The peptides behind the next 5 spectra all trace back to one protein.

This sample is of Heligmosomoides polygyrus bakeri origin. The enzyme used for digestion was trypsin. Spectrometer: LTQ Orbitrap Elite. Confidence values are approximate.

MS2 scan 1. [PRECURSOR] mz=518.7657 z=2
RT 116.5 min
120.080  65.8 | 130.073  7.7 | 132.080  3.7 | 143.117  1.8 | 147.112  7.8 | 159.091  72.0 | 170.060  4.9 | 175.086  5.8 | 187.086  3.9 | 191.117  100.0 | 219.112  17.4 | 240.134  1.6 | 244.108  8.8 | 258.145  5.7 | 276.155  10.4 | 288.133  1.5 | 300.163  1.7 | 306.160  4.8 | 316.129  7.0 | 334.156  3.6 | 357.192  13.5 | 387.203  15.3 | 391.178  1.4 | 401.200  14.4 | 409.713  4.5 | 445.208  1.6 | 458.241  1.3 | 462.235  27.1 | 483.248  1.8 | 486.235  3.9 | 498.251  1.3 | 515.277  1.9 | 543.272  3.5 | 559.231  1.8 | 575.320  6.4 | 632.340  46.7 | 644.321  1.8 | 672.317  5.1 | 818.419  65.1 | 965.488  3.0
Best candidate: AFWGIWEK
ID confidence: 99%
Peak annotations: 120.080 [immonium F], 147.112 [y1], 159.091 [immonium W], 191.117 [a2], 219.112 [b2], 244.108 [internal WG], 258.145 [y2-H2O], 276.155 [y2], 288.133 [internal WE-CO], 306.160 [internal FW-CO], 316.129 [internal WE], 334.156 [internal FW], 357.192 [internal WGI], 391.178 [internal FWG], 401.200 [y6-NH3^2], 409.713 [y6^2], 445.208 [y3-NH3], 462.235 [y3], 483.248 [y7^2], 486.235 [internal GIWE], 543.272 [internal WGIW], 575.320 [y4], 632.340 [y5], 818.419 [y6], 965.488 [y7]

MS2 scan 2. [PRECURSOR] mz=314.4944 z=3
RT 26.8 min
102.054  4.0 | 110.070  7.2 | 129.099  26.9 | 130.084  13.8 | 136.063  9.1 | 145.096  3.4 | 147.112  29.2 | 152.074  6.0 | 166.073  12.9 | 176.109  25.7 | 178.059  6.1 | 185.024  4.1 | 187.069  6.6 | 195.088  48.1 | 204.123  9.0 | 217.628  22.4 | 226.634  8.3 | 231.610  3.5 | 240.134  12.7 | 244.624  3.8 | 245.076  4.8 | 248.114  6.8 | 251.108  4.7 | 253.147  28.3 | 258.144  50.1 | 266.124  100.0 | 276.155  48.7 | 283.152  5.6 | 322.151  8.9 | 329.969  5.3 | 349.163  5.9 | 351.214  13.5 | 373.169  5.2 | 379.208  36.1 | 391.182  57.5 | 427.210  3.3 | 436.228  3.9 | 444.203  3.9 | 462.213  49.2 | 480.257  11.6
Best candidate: GHALTADEK
ID confidence: 99%
Peak annotations: 102.054 [immonium E], 110.070 [immonium H], 130.084 [y1-NH3], 147.112 [y1], 195.088 [b2], 231.610 [y4^2], 245.076 [internal DE], 248.114 [b3-H2O], 258.144 [y2-H2O], 266.124 [b3], 276.155 [y2], 351.214 [a4], 373.169 [y3-H2O], 379.208 [b4], 391.182 [y3], 444.203 [y4-H2O], 462.213 [y4], 480.257 [b5]

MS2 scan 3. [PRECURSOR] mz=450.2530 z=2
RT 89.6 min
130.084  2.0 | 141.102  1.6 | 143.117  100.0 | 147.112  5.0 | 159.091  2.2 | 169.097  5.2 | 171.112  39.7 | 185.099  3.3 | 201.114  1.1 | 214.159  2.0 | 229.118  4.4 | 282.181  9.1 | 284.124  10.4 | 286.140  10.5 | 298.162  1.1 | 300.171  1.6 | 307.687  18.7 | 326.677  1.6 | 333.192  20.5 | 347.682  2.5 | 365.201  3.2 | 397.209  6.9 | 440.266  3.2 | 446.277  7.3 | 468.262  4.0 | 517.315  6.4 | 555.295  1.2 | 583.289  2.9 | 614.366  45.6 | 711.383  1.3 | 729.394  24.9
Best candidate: GLDPALWK
ID confidence: 99%
Peak annotations: 141.102 [internal PA-CO], 143.117 [a2], 147.112 [y1], 159.091 [immonium W], 169.097 [internal PA], 171.112 [b2], 229.118 [internal LD], 282.181 [internal PAL], 284.124 [internal DPA], 286.140 [b3], 300.171 [internal LW], 307.687 [y5^2], 333.192 [y2], 365.201 [y6^2], 397.209 [internal LDPA], 446.277 [y3], 468.262 [internal PALW], 517.315 [y4], 614.366 [y5], 711.383 [y6-H2O], 729.394 [y6]

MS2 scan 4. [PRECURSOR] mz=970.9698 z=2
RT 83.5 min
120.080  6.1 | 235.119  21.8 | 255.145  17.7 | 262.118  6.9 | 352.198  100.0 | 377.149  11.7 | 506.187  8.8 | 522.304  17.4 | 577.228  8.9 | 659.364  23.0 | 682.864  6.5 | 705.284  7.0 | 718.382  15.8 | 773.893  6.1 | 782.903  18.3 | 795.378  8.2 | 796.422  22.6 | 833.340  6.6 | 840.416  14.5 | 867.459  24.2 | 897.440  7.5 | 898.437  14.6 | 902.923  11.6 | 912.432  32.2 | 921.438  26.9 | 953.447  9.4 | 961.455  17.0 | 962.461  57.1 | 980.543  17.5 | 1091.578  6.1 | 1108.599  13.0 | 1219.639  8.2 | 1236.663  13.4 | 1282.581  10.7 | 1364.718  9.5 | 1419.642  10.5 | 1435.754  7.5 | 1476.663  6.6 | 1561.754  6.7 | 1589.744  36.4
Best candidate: FNDEAQQQLAHHGLPHV
ID confidence: 99%
Peak annotations: 120.080 [immonium F], 235.119 [internal PH], 255.145 [y2], 262.118 [b2], 352.198 [y3], 377.149 [b3], 506.187 [b4], 522.304 [y5], 577.228 [b5], 659.364 [y6], 682.864 [y12^2], 705.284 [b6], 718.382 [y13^2], 773.893 [y14-H2O^2], 782.903 [y14^2], 795.378 [b14^2], 796.422 [y7], 833.340 [b7], 840.416 [y15^2], 867.459 [y8], 897.440 [y16^2], 912.432 [b16^2], 962.461 [parent-NH3^2], 980.543 [y9], 1091.578 [y10-NH3], 1108.599 [y10], 1219.639 [y11-NH3], 1236.663 [y11], 1282.581 [b11], 1364.718 [y12], 1419.642 [b12], 1435.754 [y13], 1476.663 [b13], 1561.754 [a14], 1589.744 [b14]

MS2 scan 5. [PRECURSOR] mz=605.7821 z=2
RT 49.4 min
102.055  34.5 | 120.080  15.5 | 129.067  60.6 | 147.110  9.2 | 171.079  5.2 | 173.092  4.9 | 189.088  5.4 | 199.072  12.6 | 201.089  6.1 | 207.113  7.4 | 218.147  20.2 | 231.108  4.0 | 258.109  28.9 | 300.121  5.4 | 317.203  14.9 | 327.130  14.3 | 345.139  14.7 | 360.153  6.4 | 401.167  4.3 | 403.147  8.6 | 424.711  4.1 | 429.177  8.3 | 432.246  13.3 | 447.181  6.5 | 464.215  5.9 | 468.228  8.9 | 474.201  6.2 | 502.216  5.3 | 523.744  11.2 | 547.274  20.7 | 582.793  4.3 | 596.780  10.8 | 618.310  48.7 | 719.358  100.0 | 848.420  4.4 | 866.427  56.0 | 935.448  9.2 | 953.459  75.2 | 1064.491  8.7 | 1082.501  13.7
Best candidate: GAESFTADDVAK
ID confidence: 99%
Peak annotations: 102.055 [immonium E], 120.080 [immonium F], 129.067 [b2], 173.092 [internal TA], 201.089 [internal AE], 258.109 [b3], 327.130 [b4-H2O], 345.139 [b4], 401.167 [internal ADDV], 403.147 [internal TADD], 424.711 [y8-H2O^2], 432.246 [y4], 468.228 [y9-H2O^2], 474.201 [b5-H2O], 547.274 [y5], 596.780 [parent-H2O^2], 618.310 [y6], 719.358 [y7], 848.420 [y8-H2O], 866.427 [y8], 935.448 [y9-H2O], 953.459 [y9], 1064.491 [y10-H2O], 1082.501 [y10]

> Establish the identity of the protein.
Myoglobin-1 (myb-1, G3C8V8).

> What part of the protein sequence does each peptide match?
GAESFTADDVAK (67-78), GLDPALWK (121-128), AFWGIWEK (129-136), GHALTADEK (142-150), FNDEAQQQLAHHGLPHV (160-176).

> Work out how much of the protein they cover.
Coverage = 54/176 residues = 31%.